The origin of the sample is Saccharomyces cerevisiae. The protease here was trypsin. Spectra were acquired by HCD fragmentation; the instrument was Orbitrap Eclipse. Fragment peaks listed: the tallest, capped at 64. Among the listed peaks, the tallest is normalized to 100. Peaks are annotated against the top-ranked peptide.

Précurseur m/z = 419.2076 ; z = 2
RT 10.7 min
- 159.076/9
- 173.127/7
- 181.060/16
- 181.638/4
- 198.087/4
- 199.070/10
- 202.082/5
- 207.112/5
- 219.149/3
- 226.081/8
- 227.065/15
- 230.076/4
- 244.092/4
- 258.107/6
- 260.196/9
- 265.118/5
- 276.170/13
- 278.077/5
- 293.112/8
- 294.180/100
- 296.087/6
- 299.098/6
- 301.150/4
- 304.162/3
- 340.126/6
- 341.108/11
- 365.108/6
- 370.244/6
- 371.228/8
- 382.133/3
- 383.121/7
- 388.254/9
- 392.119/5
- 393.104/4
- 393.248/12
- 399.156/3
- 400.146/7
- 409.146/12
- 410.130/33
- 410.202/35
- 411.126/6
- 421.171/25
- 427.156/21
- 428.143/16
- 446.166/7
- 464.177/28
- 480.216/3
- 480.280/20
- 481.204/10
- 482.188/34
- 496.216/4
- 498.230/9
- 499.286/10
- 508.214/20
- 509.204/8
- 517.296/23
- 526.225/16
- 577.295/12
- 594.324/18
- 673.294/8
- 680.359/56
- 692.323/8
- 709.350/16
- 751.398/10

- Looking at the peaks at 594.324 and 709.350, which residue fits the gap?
  The interval measures 115.026 and matches aspartate (D), residue mass 115.027.

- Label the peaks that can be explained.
  m/z 294.180: y2 +FK
m/z 393.248: y3 +V
m/z 480.280: y4 +S
m/z 594.324: y5 +N
m/z 709.350: y6 +D
m/z 244.092: b2 +QD
m/z 276.170: y2-H2O
m/z 577.295: y5-NH3
m/z 692.323: y6-NH3
m/z 226.081: b2-H2O
m/z 227.065: b2-NH3
m/z 340.126: b3-H2O
m/z 341.108: b3-NH3
m/z 427.156: b4-H2O
m/z 428.143: b4-NH3
m/z 526.225: b5-H2O
m/z 673.294: b6-H2O
m/z 410.202: precursor-H2O++
m/z 202.082: NS internal
m/z 230.076: DN internal
m/z 301.150: NSV internal

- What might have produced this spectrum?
  QDNSVFK
Probability: 99%
Likely interfering peptide: SAYEQIK (2+, m/z 419.72): b2 159.076, y2 260.196, y3 388.254, y4 517.296, y5 680.359, y6 751.398